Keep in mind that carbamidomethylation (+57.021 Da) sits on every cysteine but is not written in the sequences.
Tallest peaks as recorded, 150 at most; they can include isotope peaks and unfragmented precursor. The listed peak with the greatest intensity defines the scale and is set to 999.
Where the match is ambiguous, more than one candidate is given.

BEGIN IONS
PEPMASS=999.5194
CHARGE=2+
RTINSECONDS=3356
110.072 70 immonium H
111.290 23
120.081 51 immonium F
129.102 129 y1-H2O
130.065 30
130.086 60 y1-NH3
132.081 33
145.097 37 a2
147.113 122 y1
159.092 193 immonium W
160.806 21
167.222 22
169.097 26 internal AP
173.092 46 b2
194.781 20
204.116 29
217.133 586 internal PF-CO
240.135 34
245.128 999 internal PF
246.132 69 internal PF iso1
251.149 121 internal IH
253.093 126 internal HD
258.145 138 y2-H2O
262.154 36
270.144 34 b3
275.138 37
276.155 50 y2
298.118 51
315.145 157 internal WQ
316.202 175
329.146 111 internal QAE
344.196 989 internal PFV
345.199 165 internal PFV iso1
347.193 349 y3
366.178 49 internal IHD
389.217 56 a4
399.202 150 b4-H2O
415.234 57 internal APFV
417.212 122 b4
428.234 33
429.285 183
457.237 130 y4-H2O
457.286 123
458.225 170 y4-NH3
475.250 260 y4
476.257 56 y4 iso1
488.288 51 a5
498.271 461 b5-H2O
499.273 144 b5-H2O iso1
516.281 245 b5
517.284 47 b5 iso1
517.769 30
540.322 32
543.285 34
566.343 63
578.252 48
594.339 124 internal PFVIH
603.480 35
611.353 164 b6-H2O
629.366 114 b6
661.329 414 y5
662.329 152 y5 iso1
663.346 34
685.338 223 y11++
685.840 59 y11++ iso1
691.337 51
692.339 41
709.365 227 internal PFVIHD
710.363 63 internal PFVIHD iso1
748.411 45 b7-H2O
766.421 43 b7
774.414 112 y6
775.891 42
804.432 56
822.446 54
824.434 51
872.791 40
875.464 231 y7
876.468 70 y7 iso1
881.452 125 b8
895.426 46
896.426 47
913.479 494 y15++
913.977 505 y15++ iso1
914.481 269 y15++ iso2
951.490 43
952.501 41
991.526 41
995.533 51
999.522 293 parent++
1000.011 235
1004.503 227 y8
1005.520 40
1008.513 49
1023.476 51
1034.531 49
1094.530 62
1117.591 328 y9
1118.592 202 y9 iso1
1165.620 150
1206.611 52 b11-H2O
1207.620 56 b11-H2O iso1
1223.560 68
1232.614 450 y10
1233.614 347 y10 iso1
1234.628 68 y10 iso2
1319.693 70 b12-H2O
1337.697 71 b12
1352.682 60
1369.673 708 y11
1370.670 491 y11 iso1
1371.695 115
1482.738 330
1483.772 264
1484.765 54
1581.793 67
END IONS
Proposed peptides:
#1 TAPFVIHDIETLWQAEK (confident, 99%)
Formula: C93H140N22O27; Calculated monoisotopic mass: 1997.0258 Da; Explained intensity: 80%; From protein: Peroxisome proliferator-activated receptor delta (PPARD, Q03181); Location: 208-224; Species: Homo sapiens

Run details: Species of origin: Homo sapiens. Peptide fragmentation: HCD.